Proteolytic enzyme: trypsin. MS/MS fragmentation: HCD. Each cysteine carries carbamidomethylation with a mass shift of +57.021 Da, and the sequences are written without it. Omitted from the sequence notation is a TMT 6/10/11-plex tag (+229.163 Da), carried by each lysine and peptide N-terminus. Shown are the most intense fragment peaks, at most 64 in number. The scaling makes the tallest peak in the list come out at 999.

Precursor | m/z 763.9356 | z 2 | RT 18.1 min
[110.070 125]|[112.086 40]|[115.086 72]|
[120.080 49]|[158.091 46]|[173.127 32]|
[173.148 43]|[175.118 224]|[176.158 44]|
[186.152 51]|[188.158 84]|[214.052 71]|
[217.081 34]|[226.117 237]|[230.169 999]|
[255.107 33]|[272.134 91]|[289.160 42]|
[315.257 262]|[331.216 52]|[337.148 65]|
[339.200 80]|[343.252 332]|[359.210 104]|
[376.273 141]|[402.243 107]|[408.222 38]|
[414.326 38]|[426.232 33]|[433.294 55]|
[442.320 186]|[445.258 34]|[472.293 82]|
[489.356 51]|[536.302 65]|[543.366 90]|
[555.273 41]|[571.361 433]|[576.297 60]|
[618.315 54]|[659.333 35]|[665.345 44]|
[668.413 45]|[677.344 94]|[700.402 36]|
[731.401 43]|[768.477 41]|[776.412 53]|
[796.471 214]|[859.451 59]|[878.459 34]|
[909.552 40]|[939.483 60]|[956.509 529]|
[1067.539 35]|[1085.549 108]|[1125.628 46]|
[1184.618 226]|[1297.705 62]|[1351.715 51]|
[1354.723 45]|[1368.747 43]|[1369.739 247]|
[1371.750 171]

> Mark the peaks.
175.118 y1 | 289.160 y2 | 402.243 y3 | 618.315 y5 | 731.401 y6 | 859.451 y7 | 956.509 y8 | 1085.549 y9 | 1184.618 y10 | 343.252 b1 | 442.320 b2 | 571.361 b3 | 668.413 b4 | 796.471 b5 | 909.552 b6 | 1125.628 b8 | 158.091 y1-NH3 | 272.134 y2-NH3 | 939.483 y8-NH3 | 1067.539 y9-H2O | 315.257 a1 | 414.326 a2 | 543.366 a3 | 768.477 a5 | 217.081 internal SE | 226.117 internal PQ | 339.200 internal PQI | 426.232 internal PQIS | 555.273 internal PQISE | 112.086 imm R-NH3 | 230.169 whole tag

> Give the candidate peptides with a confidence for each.
1. IVEPQISELNR, 99%

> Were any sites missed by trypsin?
No.

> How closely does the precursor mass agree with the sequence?
Taking 763.9406 as the calculated m/z, the error equals -6.6 ppm.

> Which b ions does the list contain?
b1, b2, b3, b4, b5, b6 and b8.

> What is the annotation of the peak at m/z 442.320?
The ion b2 accounts for m/z 442.320: the first 2 residues (IV), charge 1+.